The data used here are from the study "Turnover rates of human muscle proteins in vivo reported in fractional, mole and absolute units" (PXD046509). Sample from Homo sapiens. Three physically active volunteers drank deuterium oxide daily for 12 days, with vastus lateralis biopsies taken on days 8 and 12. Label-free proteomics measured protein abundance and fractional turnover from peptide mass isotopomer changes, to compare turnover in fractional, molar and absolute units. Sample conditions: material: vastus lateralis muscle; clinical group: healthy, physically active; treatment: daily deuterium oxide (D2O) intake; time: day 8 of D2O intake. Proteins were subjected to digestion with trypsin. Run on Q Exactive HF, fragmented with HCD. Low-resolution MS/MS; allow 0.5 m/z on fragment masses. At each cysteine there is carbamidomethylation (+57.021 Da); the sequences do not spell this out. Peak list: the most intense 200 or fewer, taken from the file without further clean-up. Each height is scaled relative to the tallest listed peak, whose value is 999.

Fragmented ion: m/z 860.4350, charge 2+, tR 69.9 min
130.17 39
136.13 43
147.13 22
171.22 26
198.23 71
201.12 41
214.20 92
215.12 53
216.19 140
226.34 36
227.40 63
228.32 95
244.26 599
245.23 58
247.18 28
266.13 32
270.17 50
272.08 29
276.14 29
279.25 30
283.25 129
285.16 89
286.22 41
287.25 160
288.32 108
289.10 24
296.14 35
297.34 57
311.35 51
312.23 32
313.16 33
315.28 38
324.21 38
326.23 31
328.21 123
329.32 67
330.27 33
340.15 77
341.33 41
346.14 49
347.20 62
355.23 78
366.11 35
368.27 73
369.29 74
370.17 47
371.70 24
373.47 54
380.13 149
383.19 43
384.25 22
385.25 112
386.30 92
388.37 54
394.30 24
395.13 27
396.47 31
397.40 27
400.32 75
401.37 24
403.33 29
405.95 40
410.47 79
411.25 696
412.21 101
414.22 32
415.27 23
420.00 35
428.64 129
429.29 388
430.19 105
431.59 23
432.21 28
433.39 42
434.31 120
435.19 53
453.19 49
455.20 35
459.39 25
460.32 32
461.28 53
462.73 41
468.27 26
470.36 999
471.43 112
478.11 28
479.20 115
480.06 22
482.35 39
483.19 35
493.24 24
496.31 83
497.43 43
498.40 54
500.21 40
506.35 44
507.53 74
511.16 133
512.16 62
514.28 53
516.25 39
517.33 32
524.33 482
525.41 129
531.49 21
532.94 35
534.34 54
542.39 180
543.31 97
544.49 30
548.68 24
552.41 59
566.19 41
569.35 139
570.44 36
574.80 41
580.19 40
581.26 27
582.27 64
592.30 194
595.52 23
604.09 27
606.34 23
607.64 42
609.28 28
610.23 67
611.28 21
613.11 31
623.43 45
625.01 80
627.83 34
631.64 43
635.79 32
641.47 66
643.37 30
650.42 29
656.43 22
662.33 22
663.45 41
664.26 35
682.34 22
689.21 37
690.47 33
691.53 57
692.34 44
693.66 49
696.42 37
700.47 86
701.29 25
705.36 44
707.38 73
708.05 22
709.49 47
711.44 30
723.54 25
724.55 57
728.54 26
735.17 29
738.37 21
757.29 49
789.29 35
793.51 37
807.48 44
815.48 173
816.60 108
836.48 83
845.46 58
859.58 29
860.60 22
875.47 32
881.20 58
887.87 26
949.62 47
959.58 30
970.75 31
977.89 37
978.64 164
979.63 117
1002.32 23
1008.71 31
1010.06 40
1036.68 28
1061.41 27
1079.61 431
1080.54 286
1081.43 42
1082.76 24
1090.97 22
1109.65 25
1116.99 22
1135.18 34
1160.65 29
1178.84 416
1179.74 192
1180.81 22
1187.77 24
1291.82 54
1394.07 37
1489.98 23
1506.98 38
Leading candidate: [+43.0058]-GINTLVTYDMVPEPK - fairly confident
PTMs: carbamylation on the N-terminus
Formula: C76H122N18O25S
Calculated monoisotopic mass: 1718.8549 Da
Protein match: Cytochrome c oxidase subunit 5A, mitochondrial (COX5A, P20674)
Peak identities: 130.17 [y1-17]; 136.13 [imm Y]; 147.13 [y1]; 214.20 [b2]; 244.26 [y2]; 328.21 [b3]; 411.25 [b4-18]; 429.29 [b4]; 430.19 [b4 13C]; 470.36 [y4]; 471.43 [y4 13C]; 524.33 [b5-18]; 542.39 [b5]; 552.41 [y5-17]; 569.35 [y5]; 570.44 [y5 13C]; 623.43 [b6-18]; 641.47 [b6]; 700.47 [y6]; 701.29 [y6 13C]; 815.48 [y7]; 816.60 [y7 13C]; 978.64 [y8]; 979.63 [y8 13C]; 1079.61 [y9]; 1080.54 [y9 13C]; 1160.65 [y10-18]; 1178.84 [y10]; 1179.74 [y10 13C]; 1291.82 [y11]